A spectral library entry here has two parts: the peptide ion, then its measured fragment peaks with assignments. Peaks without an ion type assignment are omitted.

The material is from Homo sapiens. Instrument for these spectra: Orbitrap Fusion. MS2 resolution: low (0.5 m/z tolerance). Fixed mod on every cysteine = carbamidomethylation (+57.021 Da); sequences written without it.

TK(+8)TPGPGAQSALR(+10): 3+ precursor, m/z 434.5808
167.07 30 [y_1-H2O]
185.14 100 [y_1]
238.17 36 [b_2]
280.21 18 [y_2-H2O]
298.21 24 [y_2]
369.26 37 [y_3]
405.37 26 [y_8++]
456.32 92 [y_4]
457.23 25 [y_4 iso1]
475.25 23 [b_5-H2O]
482.32 26 [y_10++]
493.26 33 [b_5]
584.29 53 [y_5]
585.30 22 [y_5 iso1]
655.42 28 [y_6]
712.36 44 [y_7]
Reliability: 0.99

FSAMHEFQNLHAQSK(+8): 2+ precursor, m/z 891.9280
155.06 36 [y_1]
217.06 47 [b_2-H2O]
242.08 58 [y_2]
288.08 89 [b_3-H2O]
306.16 46 [b_3]
441.18 100 [y_4]
574.26 46 [b_5]
578.36 64 [y_5]
703.27 64 [b_6]
978.51 33 [b_8]
1080.41 84 [y_9]
1092.45 54 [b_9]
1205.46 62 [b_10]
1206.49 42 [b_10 iso1]
1209.49 64 [y_10]
1210.54 50 [y_10 iso1]
1346.53 47 [y_11]
Reliability: 0.99

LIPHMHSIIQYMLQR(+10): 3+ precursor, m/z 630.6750
157.03 14 [y_2++]
185.08 43 [y_1]
199.18 100 [a_2]
227.14 19 [b_2]
426.27 40 [y_3]
557.29 33 [y_4]
703.29 29 [y_5-NH3]
720.34 76 [y_5]
721.35 33 [y_5 iso1]
816.45 20 [b_7]
817.40 13 [b_7 iso1]
831.35 25 [y_6-NH3]
832.51 48 [y_13++]
848.42 79 [y_6]
849.40 26 [y_6 iso1]
961.44 54 [y_7]
962.48 25 [y_7 iso1]
1074.57 17 [y_8]
1161.56 44 [y_9]
1162.57 27 [y_9 iso1]
1298.64 47 [y_10]
1299.70 27 [y_10 iso1]
1429.62 37 [y_11]
1430.65 23 [y_11 iso1]
Reliability: 0.99

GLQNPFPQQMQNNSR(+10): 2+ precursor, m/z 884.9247
171.16 7 [b_2]
185.12 7 [y_1]
272.16 5 [y_2]
299.19 8 [b_3]
368.13 5 [y_3-H2O]
385.27 7 [a_4]
386.18 7 [y_3]
396.20 7 [b_4-NH3]
413.18 5 [b_4]
493.18 5 [b_5-NH3]
500.28 9 [y_4]
556.87 27 [y_9++]
628.26 7 [y_5]
657.32 5 [b_6]
759.30 8 [y_6]
847.44 12 [y_14-H2O++]
887.36 13 [y_7]
1015.47 7 [y_8]
1094.43 6 [y_9-H2O]
1095.50 8 [y_9-NH3]
1112.46 100 [y_9]
1113.49 34 [y_9 iso1]
1252.60 11 [b_11-NH3]
1253.59 6 [b_11-NH3 iso1]
1259.56 14 [y_10]
1260.51 6 [y_10 iso1]
1339.50 5 [y_11-NH3]
1356.56 50 [y_11]
1357.53 27 [y_11 iso1]
1470.60 9 [y_12]
1471.55 7 [y_12 iso1]
Reliability: 0.99

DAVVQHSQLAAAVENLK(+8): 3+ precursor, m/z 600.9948
155.12 26 [y_1]
159.02 100 [a_2]
187.10 67 [b_2]
268.20 16 [y_2]
286.15 35 [b_3]
365.18 22 [y_3-NH3]
382.24 37 [y_3]
511.32 41 [y_4]
610.41 35 [y_5]
644.67 15 [y_12++]
681.38 47 [y_6]
682.39 13 [y_6 iso1]
752.40 61 [y_7]
753.42 22 [y_7 iso1]
823.46 36 [y_8]
824.43 18 [y_8 iso1]
847.42 14 [b_8-H2O]
865.37 34 [b_8]
866.36 17 [b_8 iso1]
936.56 17 [y_9]
1151.58 19 [y_11]
1152.57 14 [y_11 iso1]
Reliability: 0.99